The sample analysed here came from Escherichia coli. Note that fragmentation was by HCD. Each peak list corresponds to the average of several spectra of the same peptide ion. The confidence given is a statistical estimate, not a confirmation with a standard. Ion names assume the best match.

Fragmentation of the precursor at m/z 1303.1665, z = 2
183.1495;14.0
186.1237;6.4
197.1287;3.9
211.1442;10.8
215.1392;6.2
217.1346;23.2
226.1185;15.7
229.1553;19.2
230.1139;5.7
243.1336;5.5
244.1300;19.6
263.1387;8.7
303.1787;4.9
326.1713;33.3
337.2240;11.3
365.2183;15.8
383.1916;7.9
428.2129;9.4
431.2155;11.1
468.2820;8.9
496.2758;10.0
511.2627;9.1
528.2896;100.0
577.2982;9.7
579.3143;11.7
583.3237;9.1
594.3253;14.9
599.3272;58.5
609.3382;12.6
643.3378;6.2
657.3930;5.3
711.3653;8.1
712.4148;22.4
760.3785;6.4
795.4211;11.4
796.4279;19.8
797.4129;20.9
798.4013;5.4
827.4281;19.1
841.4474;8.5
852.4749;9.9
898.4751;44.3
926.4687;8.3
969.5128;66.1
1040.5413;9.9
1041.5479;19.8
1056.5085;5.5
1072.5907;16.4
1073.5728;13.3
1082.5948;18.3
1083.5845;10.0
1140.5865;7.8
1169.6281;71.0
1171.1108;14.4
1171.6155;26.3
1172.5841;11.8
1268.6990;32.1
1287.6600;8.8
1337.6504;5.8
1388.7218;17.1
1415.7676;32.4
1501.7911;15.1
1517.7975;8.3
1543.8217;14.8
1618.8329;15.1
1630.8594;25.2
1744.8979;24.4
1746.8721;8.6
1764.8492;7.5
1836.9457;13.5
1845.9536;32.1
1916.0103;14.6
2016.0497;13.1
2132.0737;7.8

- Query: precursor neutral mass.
  2604.318 Da, found by subtracting 1.00728 from the m/z and multiplying the difference by 2.

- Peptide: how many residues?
  The peptide is 24 residues long.

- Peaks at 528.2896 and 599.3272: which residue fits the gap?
  It works out to 71.0376, which fits alanine (A) (residue mass 71.0371).

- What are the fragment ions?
  303.18,y2 +QR
528.29,y4 +PQ
599.33,y5 +A
712.41,y6 +I
841.45,y7 +E
898.48,y8 +G
969.51,y9 +A
1082.59,y10 +I
1169.63,y11 +S
1268.70,y12 +V
1415.77,y13 +F
1543.82,y14 +Q
1630.86,y15 +S
1744.90,y16 +N
1845.95,y17 +T
2016.05,y19 +GL
1171.11,y22 2+ +PLD
1337.65,b12
511.26,y4-NH3
1746.87,b17-H2O
183.15,int(PL-CO)
197.13,int(LT-H2O)
211.14,int(PL)
215.14,int(LT)
226.12,int(PQ)
243.13,int(EI)
326.17,int(PLD)
383.19,int(PLDG)
496.28,int(PLDGL)
1083.58,y10 iso1
1171.62,y22 2+ iso1

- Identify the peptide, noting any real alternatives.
  - YTPLDGLTNSQFVSIAGEIAPQQR - 99%

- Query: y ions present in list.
  y2, y4, y5, y6, y7, y8, y9, y10, y11, y12, y13, y14, y15, y16, y17, y19 and y22.

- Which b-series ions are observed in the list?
  b12.

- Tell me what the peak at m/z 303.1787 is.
  m/z 303.1787 is labelled y2, which refers to the last 2 residues (QR), charge 1+.

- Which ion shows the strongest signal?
  The ion at m/z 528.2896 is y4, corresponding to the last 4 residues (PQQR), charge 1+.